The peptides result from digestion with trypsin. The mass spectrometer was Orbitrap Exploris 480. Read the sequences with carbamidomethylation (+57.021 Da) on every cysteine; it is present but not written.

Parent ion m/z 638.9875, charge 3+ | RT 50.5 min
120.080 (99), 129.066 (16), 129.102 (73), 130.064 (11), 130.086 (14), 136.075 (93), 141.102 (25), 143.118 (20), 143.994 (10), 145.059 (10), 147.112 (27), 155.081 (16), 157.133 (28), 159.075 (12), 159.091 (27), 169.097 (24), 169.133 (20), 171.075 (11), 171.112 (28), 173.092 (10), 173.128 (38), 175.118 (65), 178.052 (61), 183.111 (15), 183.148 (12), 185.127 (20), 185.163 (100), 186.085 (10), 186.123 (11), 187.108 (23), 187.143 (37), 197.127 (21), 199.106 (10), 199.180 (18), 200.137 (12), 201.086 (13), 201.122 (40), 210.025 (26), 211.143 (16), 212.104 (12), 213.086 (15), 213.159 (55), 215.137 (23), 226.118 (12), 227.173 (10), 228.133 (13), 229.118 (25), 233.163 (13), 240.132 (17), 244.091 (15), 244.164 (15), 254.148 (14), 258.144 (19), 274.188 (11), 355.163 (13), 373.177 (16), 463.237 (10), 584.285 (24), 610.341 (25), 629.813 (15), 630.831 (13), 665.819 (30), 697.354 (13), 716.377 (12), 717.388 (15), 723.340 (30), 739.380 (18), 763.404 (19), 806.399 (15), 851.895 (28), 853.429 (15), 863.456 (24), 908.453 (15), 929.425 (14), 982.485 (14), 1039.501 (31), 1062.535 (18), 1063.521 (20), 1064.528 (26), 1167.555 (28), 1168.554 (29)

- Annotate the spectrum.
  175.118 = y1, 274.188 = y2, 610.341 = y5, 739.380 = y6, 463.237 = y7²⁺, 982.485 = y8, 1039.501 = y9, 1167.555 = y11, 584.285 = y11²⁺, 665.819 = y12²⁺, 723.340 = y13²⁺, 851.895 = y16²⁺, 908.453 = y17²⁺, 213.159 = b2, 185.163 = a2, 240.132 = internal LGS-H2O, 258.144 = internal LGS, 136.075 = Y immonium, 159.091 = W immonium, 1168.554 = y11 iso1

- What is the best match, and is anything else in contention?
  VLGSLDYGAGGWEHAQVR 0.99

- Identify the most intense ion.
  The m/z 185.163 peak is a2, meaning the first 2 residues (VL), charge 1+, minus CO.

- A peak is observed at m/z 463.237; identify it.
  The peak at m/z 463.237 belongs to y7²⁺, i.e. the last 7 residues (WEHAQVR), charge 2+.